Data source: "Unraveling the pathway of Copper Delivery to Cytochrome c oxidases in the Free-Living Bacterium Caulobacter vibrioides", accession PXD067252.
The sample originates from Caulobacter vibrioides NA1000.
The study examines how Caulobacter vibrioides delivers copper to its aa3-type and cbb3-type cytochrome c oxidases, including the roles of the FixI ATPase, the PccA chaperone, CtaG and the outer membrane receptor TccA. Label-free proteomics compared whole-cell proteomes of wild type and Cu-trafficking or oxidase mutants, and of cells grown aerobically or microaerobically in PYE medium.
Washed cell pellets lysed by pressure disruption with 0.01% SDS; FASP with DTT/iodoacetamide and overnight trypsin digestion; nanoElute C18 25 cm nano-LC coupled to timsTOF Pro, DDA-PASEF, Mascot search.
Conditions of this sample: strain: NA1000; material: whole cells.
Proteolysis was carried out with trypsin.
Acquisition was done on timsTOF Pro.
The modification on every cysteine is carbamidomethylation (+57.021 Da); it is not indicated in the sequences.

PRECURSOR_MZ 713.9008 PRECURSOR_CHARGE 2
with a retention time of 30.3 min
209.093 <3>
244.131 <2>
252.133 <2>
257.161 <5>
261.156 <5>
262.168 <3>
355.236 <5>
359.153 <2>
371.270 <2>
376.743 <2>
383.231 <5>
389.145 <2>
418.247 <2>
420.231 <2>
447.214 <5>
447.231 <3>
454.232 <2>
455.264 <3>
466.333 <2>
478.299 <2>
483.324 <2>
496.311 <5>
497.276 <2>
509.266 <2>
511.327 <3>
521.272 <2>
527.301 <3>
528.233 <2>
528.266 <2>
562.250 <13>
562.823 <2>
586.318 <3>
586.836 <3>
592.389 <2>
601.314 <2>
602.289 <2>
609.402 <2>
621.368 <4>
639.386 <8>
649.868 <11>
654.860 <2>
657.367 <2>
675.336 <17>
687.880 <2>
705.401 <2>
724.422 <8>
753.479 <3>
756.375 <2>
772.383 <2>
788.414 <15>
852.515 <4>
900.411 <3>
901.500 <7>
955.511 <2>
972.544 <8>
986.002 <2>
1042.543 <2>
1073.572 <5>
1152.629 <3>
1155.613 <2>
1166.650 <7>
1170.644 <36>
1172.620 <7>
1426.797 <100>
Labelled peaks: 244.13 (y2-NH3+); 257.16 (b3+); 261.16 (y2+); 359.15 (y3-NH3+); 376.74 (b8++); 383.23 (internal PTAL); 447.21 (y4+); 455.26 (b5+); 509.27 (b6-NH3+); 562.25 (y5+); 609.40 (internal PTALLL); 621.37 (b7-H2O+); 639.39 (b7+); 649.87 (y12++); 675.34 (y6+); 788.41 (y7+); 901.50 (y8+); 955.51 (y9-NH3+); 972.54 (y9+); 1073.57 (y10+); 1152.63 (y11-H2O+); 1166.65 (b12+); 1170.64 (y11+); 1426.80 (p+)
Match: GAKPTALLLDADNK (confidence 0.99)
Modifications: none; Calculated mass: 1425.7827 Da; Cleavages seen: 10 of 13; Source protein: Thiol-disulfide isomerase and thioredoxin (CCNA_00220, A0A0H3C425); Position in protein: 112-125; Organism: Caulobacter vibrioides; Measured neutral mass: 1425.787 Da; Order not shown by the fragments: G1-A2, A11-D12, N13-K14